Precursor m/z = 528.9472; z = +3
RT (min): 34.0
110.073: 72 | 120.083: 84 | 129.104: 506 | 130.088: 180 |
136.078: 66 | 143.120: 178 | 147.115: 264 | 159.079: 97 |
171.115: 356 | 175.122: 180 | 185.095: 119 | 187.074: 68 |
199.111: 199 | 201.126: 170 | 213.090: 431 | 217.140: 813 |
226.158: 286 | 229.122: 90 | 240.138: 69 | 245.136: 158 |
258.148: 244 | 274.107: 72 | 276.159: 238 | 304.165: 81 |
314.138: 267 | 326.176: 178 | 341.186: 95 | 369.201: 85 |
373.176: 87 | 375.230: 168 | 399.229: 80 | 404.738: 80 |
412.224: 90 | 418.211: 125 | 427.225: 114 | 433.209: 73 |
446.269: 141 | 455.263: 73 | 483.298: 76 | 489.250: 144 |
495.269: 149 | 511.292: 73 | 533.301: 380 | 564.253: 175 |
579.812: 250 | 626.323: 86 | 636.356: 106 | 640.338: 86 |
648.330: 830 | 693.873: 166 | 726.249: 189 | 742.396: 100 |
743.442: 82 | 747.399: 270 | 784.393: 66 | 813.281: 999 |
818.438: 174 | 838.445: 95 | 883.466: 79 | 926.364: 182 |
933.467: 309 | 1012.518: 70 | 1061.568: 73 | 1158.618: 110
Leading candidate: TPDLPKDAVDSAVEK
Estimated confidence: 99%
PTMs: none
Elemental formula: C68H113N17O26
Backbone bonds with an ion: 14 of 14
Order not shown by the fragments: none
Fragment assignments: 648.330 is y6, 129.104 is y1-H2O, 213.090 is int(PD), 533.301 is y5, 171.115 is a2, 933.467 is y9, 226.158 is int(PK), 747.399 is y7, 314.138 is b3, 147.115 is y1, 579.812 is y11 2+, 258.148 is y2-H2O, 276.159 is y2, 199.111 is b2, 130.088 is y1-NH3, 326.176 is int(PDL), 818.438 is y8, 201.126 is int(DL-CO), 375.230 is y3, 693.873 is y13 2+, 495.269 is y14 3+, 446.269 is y4, 185.095 is int(PD-CO), 427.225 is b4, 1158.618 is y11, 636.356 is y12 2+, 742.396 is y14 2+, 159.079 is int(SA), 838.445 is b8, 341.186 is int(PKD), 229.122 is int(DL), 412.224 is int(PKDA), 373.176 is int(AVDS), 626.323 is int(PKDAVD), 399.229 is a4, 511.292 is int(PKDAV), 1061.568 is y10, 274.107 is int(DSA), 187.074 is int(DA)

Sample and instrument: The sample was sourced from Homo sapiens. Fragmentation was done with HCD.